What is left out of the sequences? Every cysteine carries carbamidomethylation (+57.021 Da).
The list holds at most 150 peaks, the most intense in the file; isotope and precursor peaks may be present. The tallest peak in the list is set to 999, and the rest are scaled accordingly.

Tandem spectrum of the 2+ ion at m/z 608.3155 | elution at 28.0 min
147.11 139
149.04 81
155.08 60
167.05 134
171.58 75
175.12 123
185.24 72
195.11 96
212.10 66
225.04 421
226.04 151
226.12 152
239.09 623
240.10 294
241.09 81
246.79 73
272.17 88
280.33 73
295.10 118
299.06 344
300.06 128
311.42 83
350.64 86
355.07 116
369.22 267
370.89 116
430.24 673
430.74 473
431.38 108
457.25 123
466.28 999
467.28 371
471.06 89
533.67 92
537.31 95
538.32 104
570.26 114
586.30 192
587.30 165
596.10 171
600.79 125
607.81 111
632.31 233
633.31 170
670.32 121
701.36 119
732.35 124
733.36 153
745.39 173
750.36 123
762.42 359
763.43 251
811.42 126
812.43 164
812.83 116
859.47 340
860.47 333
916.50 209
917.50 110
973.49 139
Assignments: y1 +R at 175.12; y2 +P at 272.17; y3 +P at 369.22; y4 +P at 466.28; y5 +A at 537.31; y7 +PQ at 762.42; y8 +P at 859.47; y8++ at 430.24; y9 +G at 916.50; b10 at 750.36; y7-NH3 at 745.39; b10-H2O at 732.35; int. GGP at 212.10; y8++ isotope at 430.74; y4 isotope at 467.28; y7 isotope at 763.43; y8 isotope at 860.47; y9 isotope at 917.50
Call: GAGGGGPPQAPPPR
Confidence: near certain
Modifications: none | Bond coverage: 8 of 13 | Precursor neutral mass: 1214.616 Da | Order taken from the database: G1-G5, P8-Q9

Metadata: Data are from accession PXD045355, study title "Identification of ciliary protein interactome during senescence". Species sampled: Homo sapiens. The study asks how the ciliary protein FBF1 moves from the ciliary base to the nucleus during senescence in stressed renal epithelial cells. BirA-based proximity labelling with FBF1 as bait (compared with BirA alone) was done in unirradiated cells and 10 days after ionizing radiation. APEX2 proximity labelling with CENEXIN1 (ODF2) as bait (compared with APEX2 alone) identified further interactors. Conditions of this sample: strain: RPTEC/TERT1; material: renal proximal tubular epithelial cells; genotype: APEX2 only; extract: streptavidin enrichment of biotinylated proteins. For digestion, trypsin was used. The peptides were measured on Q Exactive.